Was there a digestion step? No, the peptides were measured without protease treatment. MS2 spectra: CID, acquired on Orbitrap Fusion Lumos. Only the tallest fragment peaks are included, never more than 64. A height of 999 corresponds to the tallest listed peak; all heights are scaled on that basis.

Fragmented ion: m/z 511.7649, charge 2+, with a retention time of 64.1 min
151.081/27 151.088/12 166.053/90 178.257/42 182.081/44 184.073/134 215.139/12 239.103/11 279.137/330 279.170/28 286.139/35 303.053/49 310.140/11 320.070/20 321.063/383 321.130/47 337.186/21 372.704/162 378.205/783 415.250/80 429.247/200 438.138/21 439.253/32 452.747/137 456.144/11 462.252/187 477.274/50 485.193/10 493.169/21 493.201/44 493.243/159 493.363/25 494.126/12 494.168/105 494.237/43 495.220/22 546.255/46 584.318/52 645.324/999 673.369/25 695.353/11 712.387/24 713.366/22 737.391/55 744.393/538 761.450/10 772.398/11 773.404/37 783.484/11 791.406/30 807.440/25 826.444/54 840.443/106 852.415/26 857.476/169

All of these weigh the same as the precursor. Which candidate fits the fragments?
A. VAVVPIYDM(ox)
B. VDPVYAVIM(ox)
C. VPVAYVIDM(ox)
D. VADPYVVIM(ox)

Choice D, VADPYVVIM(ox). Totals of matched b and y ions: 3 for A, 6 for B, 2 for C and 11 for D.

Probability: 99%
Fragment matches:
mz,ion
166.053,y1
215.139,y2-64
279.137,y2
286.139,b3
378.205,y3
477.274,y4
546.255,b5
645.324,b6
737.391,y6
744.393,b7
852.415,y7
857.476,b8